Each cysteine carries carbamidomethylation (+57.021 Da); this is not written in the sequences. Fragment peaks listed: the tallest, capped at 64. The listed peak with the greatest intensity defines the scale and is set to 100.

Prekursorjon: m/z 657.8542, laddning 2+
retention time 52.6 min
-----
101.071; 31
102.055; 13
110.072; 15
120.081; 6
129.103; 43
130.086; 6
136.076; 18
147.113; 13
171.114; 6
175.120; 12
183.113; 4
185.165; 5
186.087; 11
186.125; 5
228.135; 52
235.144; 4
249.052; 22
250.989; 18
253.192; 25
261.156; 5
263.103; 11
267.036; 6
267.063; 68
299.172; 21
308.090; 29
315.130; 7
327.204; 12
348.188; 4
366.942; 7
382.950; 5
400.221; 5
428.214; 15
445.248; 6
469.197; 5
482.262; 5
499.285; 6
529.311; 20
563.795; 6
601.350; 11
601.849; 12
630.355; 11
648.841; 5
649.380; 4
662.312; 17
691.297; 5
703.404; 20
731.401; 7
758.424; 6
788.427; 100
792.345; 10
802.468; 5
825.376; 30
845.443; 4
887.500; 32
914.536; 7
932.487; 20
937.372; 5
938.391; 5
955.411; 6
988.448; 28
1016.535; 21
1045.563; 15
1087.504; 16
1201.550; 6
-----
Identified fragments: 175.120 [y(1)]; 529.311 [y(5)]; 630.355 [y(6)]; 731.401 [y(7)]; 788.427 [y(8)]; 887.500 [y(9)]; 1016.535 [y(10)]; 171.114 [b(2)]; 299.172 [b(3)]; 428.214 [b(4)]; 563.795 [y(11)-H2O^2]; 400.221 [a(4)]; 648.841 [parent-H2O^2]; 315.130 [GQE internal]; 101.071 [Q immonium]; 102.055 [E immonium]
Best candidate: LGQEVGTTPSIGR (prob. 99%)
Theoretical neutral mass: 1313.6939 Da | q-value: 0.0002 | Source protein: Serine protease, putative (IscW_ISCW023799, B7QHK1) | Organism: Ixodes scapularis | Stretches of unproven order: L1-G2, P9-G12

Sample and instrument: The sample: organism: Ixodes scapularis; material: saliva. Enzyme used for proteolysis: trypsin. Data were collected on Q Exactive.